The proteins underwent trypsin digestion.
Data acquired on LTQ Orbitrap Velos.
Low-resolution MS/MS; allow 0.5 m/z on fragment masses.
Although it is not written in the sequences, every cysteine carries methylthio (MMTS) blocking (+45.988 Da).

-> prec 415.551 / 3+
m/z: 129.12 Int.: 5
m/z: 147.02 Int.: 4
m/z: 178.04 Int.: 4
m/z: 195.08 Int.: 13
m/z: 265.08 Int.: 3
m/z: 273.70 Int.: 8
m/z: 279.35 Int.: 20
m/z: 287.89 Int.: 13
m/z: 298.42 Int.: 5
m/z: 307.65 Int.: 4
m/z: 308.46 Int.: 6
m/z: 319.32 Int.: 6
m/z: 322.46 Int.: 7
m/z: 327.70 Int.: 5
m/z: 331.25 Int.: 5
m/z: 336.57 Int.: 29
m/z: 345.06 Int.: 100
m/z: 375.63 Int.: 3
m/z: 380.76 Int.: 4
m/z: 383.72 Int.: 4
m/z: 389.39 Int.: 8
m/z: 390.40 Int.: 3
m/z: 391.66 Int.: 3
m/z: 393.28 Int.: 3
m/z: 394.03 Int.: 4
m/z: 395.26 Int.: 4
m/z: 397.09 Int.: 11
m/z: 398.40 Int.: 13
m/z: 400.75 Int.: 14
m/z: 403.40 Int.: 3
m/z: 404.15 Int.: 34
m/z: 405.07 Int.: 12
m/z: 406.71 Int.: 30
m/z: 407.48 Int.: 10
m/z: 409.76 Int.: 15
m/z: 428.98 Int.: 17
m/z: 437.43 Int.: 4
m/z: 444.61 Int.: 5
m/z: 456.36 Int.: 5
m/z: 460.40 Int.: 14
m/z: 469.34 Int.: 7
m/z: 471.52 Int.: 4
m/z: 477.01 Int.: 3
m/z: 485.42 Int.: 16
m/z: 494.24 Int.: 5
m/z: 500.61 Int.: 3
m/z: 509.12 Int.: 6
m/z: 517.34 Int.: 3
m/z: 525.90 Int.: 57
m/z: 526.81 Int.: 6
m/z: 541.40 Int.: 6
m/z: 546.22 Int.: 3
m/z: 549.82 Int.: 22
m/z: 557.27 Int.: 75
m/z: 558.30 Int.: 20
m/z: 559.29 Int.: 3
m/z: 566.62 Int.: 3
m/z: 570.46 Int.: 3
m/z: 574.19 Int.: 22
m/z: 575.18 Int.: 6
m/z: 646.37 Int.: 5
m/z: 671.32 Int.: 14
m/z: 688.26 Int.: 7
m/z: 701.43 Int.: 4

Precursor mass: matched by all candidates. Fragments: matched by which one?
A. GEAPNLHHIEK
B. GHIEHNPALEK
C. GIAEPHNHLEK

GHIEHNPALEK, listed as B. b and y ions matched in the spectrum: 9 for A, 21 for B and 8 for C.

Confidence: high
Assignments: 147.02 (y1); 195.08 (b2); 279.35 (y5++); 287.89 (b5++); 336.57 (y6++ or b6-NH3++); 345.06 (b6++); 409.76 (precursor-H2O+++); 428.98 (b8++); 460.40 (y8-H2O++ or y4); 469.34 (y8++); 485.42 (b9++); 525.90 (y9++); 549.82 (b10++); 557.27 (y5); 558.30 (y5 13C); 574.19 (b5); 575.18 (b5 13C); 671.32 (y6); 688.26 (b6)